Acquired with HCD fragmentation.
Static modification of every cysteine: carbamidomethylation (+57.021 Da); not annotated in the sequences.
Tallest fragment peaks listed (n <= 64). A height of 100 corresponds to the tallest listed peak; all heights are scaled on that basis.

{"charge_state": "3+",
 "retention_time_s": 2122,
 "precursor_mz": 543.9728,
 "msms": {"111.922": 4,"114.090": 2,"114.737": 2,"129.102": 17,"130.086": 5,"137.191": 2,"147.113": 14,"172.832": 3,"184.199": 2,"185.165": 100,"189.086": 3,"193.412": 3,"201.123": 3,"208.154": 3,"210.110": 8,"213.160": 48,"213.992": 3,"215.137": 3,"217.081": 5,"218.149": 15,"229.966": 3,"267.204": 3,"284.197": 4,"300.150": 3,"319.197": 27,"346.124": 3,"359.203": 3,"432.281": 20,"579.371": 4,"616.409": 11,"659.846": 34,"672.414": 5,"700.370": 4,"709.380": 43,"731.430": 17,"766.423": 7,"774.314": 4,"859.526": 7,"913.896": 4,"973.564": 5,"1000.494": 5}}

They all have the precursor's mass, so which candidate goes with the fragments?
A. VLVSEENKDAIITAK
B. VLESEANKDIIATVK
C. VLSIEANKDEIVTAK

VLVSEENKDAIITAK, candidate A.

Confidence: 99%
What each peak is:
129.102  y1-H2O
130.086  y1-NH3
147.113  y1
185.165  a2
189.086  internal SE-CO
201.123  y2-NH3
213.160  b2
215.137  internal IT
217.081  internal SE
218.149  y2
319.197  y3
346.124  internal SEE
432.281  y4
616.409  y6
659.846  y12(2+)
700.370  y13-H2O(2+)
709.380  y13(2+)
731.430  y7
859.526  y8
973.564  y9